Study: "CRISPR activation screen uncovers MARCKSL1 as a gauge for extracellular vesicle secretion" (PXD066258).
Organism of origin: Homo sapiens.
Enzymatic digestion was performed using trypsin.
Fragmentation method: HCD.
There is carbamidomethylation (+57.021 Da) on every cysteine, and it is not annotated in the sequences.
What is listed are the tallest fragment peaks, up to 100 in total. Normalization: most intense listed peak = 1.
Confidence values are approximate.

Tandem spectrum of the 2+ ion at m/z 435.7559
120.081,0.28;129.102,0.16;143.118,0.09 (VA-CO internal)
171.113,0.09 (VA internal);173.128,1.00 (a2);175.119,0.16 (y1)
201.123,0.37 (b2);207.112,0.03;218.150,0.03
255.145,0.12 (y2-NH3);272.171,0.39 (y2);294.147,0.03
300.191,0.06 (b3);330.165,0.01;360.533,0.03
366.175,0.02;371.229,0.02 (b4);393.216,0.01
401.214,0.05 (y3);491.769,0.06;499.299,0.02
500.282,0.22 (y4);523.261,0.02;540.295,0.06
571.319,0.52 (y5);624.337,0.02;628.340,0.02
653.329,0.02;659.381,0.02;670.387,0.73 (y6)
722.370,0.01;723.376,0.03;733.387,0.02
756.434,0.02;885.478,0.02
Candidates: {"SIVAVEPR": "high"}
Calculated monoisotopic mass: 869.4971 Da
Precursor mass error: +0.2 ppm
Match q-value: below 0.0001
Organism: Homo sapiens